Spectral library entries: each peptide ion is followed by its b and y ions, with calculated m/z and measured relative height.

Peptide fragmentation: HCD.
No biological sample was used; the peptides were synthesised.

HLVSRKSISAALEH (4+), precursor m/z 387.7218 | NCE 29
> (156.077, 1.00) [y(1)]
> (469.241, 0.41) [y(4)]
> (398.203, 0.38) [y(3)]
> (251.150, 0.35) [b(2)]
> (285.119, 0.32) [y(2)]
> (404.743, 0.11) [b(7) 2+]
> (540.278, 0.10) [y(5)]
> (504.801, 0.09) [b(9) 2+]
> (235.124, 0.08) [y(4) 2+]
> (461.285, 0.08) [b(8) 2+]
> (360.549, 0.07) [b(10) 3+]
> (575.838, 0.07) [b(11) 2+]
> (336.870, 0.06) [b(9) 3+]
> (361.227, 0.05) [b(6) 2+]
> (627.310, 0.05) [y(6)]
> (350.219, 0.04) [b(3)]
> (199.605, 0.03) [y(3) 2+]
> (270.642, 0.02) [y(5) 2+]
> (307.859, 0.02) [b(8) 3+]
> (314.158, 0.02) [y(6) 2+]
> (384.228, 0.02) [b(11) 3+]
> (270.164, 0.01) [b(7) 3+]
> (297.180, 0.01) [b(5) 2+]
> (470.940, 0.01) [y(13) 3+]

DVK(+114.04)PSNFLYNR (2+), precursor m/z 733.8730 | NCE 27
> (1010.505, 1.00) [y(8)]
> (457.241, 0.45) [b(3)]
> (626.825, 0.36) [y(9) 2+]
> (452.225, 0.03) [y(3)]
> (913.453, 0.03) [y(7)]
> (289.162, 0.02) [y(2)]
> (505.756, 0.02) [y(8) 2+]
> (565.309, 0.02) [y(4)]
> (712.378, 0.02) [y(5)]
> (826.421, 0.02) [y(6)]
> (1252.643, 0.02) [y(9)]
> (175.119, 0.01) [y(1)]
> (215.103, 0.01) [b(2)]
> (676.359, 0.01) [y(10) 2+]

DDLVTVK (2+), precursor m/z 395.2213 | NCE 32
> (347.229, 1.00) [y(3)]
> (446.297, 0.94) [y(4)]
> (147.113, 0.89) [y(1)]
> (246.181, 0.59) [y(2)]
> (559.381, 0.53) [y(5)]
> (231.061, 0.52) [b(2)]
> (344.145, 0.13) [b(3)]
> (674.408, 0.10) [y(6)]

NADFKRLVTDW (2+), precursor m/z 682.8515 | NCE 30
> (580.807, 1.00) [b(10) 2+]
> (205.097, 0.55) [y(1)]
> (186.087, 0.50) [b(2)]
> (590.311, 0.42) [y(9) 2+]
> (320.124, 0.35) [y(2)]
> (532.798, 0.26) [y(8) 2+]
> (1179.616, 0.25) [y(9)]
> (944.531, 0.24) [b(8)]
> (301.114, 0.22) [b(3)]
> (625.830, 0.22) [y(10) 2+]
> (789.425, 0.16) [y(6)]
> (917.520, 0.16) [y(7)]
> (1064.589, 0.16) [y(8)]
> (421.172, 0.12) [y(3)]
> (1160.606, 0.12) [b(10)]
> (472.769, 0.09) [b(8) 2+]
> (523.293, 0.07) [b(9) 2+]
> (732.379, 0.07) [b(6)]
> (1045.579, 0.05) [b(9)]
> (448.183, 0.04) [b(4)]
> (423.235, 0.02) [b(7) 2+]
> (520.240, 0.02) [y(4)]
> (633.324, 0.02) [y(5)]
> (1250.653, 0.01) [y(10)]

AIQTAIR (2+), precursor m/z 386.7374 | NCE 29
> (588.346, 1.00) [y(5)]
> (460.288, 0.41) [y(4)]
> (175.119, 0.22) [y(1)]
> (185.128, 0.15) [b(2)]
> (359.240, 0.13) [y(3)]
> (288.203, 0.06) [y(2)]
> (414.235, 0.01) [b(4)]

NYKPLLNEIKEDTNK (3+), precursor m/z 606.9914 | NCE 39
> (136.074, 1.00) [imm(Y)]
> (147.113, 0.61) [y(1)]
> (734.368, 0.43) [y(6)]
> (606.273, 0.42) [y(5)]
> (362.203, 0.32) [y(3)]
> (707.383, 0.30) [y(12) 2+]
> (261.156, 0.25) [y(2)]
> (477.230, 0.20) [y(4)]
> (1090.537, 0.20) [y(9)]
> (847.452, 0.19) [y(7)]
> (278.114, 0.15) [b(2)]
> (1203.622, 0.14) [y(10)]
> (602.314, 0.13) [y(10) 2+]
> (616.345, 0.10) [b(5)]
> (771.430, 0.08) [y(13) 2+]
> (367.688, 0.06) [y(6) 2+]
> (658.856, 0.06) [y(11) 2+]
> (729.429, 0.06) [b(6)]
> (545.772, 0.05) [y(9) 2+]
> (843.472, 0.05) [b(7)]
> (972.515, 0.05) [b(8)]
> (1413.758, 0.05) [y(12)]
> (131.081, 0.04) [y(2) 2+]
> (406.208, 0.04) [b(3)]
> (424.230, 0.04) [y(7) 2+]
> (1316.706, 0.04) [y(11)]
> (422.240, 0.03) [b(7) 2+]
> (503.261, 0.03) [b(4)]

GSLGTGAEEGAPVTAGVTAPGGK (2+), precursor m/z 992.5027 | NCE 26
> (1054.589, 1.00) [y(12)]
> (358.208, 0.69) [y(4)]
> (1182.648, 0.35) [y(14)]
> (530.293, 0.20) [y(6)]
> (858.468, 0.19) [y(10)]
> (1311.690, 0.19) [y(15)]
> (1440.733, 0.18) [y(16)]
> (686.383, 0.15) [y(8)]
> (930.416, 0.15) [b(11)]
> (429.246, 0.14) [y(5)]
> (1125.626, 0.11) [y(13)]
> (1568.792, 0.10) [y(18)]
> (757.420, 0.09) [y(9)]
> (673.315, 0.06) [b(8)]
> (802.358, 0.05) [b(9)]
> (863.934, 0.05) [y(20) 2+]
> (920.476, 0.05) [y(21) 2+]
> (1511.770, 0.05) [y(17)]
> (1626.797, 0.04) [b(19)]
> (416.214, 0.03) [b(5)]
> (544.273, 0.03) [b(7)]
> (629.362, 0.03) [y(7)]
> (261.156, 0.02) [y(3)]
> (315.166, 0.02) [b(4)]
> (473.235, 0.02) [b(6)]
> (835.423, 0.02) [y(19) 2+]
> (957.536, 0.02) [y(11)]
> (1298.622, 0.02) [b(15)]
> (1454.712, 0.02) [b(17)]
> (204.134, 0.01) [y(2)]
> (1227.585, 0.01) [b(14)]
> (1669.839, 0.01) [y(19)]
> (1726.861, 0.01) [y(20)]

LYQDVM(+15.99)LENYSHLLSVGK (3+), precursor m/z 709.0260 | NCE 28
> (924.962, 1.00) [y(16) 2+]
> (860.932, 0.75) [y(15) 2+]
> (753.885, 0.49) [y(13) 2+]
> (277.155, 0.43) [b(2)]
> (803.419, 0.39) [y(14) 2+]
> (1006.493, 0.33) [y(17) 2+]
> (147.113, 0.31) [y(1)]
> (680.367, 0.29) [y(12) 2+]
> (204.134, 0.27) [y(2)]
> (390.235, 0.27) [y(4)]
> (623.825, 0.20) [y(11) 2+]
> (840.494, 0.18) [y(8)]
> (559.304, 0.16) [y(10) 2+]
> (1117.600, 0.16) [y(10)]
> (1359.727, 0.16) [y(12)]
> (503.319, 0.14) [y(5)]
> (520.240, 0.14) [b(4)]
> (1003.557, 0.14) [y(9)]
> (1246.643, 0.14) [y(11)]
> (303.203, 0.12) [y(3)]
> (405.213, 0.10) [b(3)]
> (753.462, 0.08) [y(7)]
> (619.309, 0.06) [b(5)]

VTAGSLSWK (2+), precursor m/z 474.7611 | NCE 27
> (748.399, 1.00) [y(7)]
> (849.446, 0.42) [y(8)]
> (201.123, 0.31) [b(2)]
> (677.362, 0.25) [y(6)]
> (333.192, 0.05) [y(2)]
> (420.224, 0.05) [y(3)]
> (425.227, 0.05) [y(8) 2+]
> (620.340, 0.05) [y(5)]
> (147.113, 0.03) [y(1)]
> (533.308, 0.03) [y(4)]
> (416.214, 0.02) [b(5)]

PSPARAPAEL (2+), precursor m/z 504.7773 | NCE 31
> (824.462, 1.00) [y(8)]
> (911.495, 0.34) [y(9)]
> (185.092, 0.28) [b(2)]
> (412.735, 0.27) [y(8) 2+]
> (132.102, 0.14) [y(1)]
> (877.453, 0.09) [b(9)]
> (727.410, 0.07) [y(7)]
> (748.410, 0.05) [b(8)]
> (439.230, 0.04) [b(9) 2+]
> (656.373, 0.03) [y(6)]
> (429.234, 0.02) [y(4)]
> (580.320, 0.02) [b(6)]
> (290.664, 0.01) [b(6) 2+]
> (374.709, 0.01) [b(8) 2+]
> (456.251, 0.01) [y(9) 2+]
> (500.271, 0.01) [y(5)]
> (509.283, 0.01) [b(5)]